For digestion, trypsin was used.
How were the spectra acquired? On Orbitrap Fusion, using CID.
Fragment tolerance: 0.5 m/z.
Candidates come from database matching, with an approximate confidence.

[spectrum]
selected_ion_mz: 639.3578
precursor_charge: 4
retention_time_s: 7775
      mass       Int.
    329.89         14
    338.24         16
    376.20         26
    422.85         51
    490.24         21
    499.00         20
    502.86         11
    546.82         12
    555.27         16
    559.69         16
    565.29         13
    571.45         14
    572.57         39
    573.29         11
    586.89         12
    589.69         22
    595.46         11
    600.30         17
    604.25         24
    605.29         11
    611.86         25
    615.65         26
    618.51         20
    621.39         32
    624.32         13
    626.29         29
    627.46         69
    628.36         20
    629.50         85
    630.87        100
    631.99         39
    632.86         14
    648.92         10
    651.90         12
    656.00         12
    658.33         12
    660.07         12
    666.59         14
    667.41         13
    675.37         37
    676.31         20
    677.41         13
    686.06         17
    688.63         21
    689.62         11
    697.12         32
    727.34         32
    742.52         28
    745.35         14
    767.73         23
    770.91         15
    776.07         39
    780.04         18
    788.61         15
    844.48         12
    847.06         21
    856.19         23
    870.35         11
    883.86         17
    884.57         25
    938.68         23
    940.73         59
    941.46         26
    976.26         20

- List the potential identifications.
  [TMT6plex]-QTISNAC[Carbamidomethyl]GTIGLIHAIANNK[TMT6plex]
ID confidence: very strong
Competing matches: none

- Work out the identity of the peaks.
  376.20 [y(1)], 490.24 [y(2)], 604.25 [y(3)], 675.37 [y(4)], 788.61 [y(5)], 697.12 [y(11)^2+], 776.07 [y(13)^2+], 856.19 [y(14)^2+], 572.57 [b(3)], 844.48 [b(6)], 780.04 [b(13)^2+], 883.86 [b(15)^2+], 940.73 [b(16)^2+], 976.26 [b(17)^2+], 629.50 [b(10)-H2O^2+], 499.00 [y(7)^2+ or y(12)^3+], 555.27 [b(3)-NH3 or y(8)^2+], 605.29 [y(3) isotope], 676.31 [y(4) isotope]

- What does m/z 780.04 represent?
  The identity of the m/z 780.04 peak is b(13)^2+: the first 13 residues (QTISNACGTIGLI), charge 2+.